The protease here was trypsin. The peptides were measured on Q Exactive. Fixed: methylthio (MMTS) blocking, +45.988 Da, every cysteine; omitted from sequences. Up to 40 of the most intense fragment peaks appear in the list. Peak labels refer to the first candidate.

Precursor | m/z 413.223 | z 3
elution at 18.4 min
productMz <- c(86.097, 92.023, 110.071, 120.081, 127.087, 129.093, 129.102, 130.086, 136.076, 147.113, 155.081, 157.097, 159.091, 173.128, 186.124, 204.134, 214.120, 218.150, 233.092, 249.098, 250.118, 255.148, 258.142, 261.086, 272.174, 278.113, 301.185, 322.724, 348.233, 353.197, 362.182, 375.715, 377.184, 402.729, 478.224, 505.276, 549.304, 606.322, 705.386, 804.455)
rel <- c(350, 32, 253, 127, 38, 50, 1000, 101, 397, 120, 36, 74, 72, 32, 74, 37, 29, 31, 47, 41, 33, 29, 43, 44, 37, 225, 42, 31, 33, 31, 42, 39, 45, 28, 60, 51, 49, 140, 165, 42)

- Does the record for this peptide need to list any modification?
  No.

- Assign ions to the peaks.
  129.102: a2, 136.076: imm Y, 278.113: internal-YN, 705.386: y6, 606.322: y5, 147.113: y1, 130.086: y1-NH3, 157.097: b2, 186.124: internal-NV-CO, 505.276: y4, 377.184: internal-VYN, 804.455: y7, 250.118: internal-YN-CO, 353.197: y6 2+, 214.120: internal-NV, 402.729: y7 2+

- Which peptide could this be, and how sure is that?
  GVYNVVTSDRK
Confidence in the match: almost certain, 99%

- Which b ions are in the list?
  b2.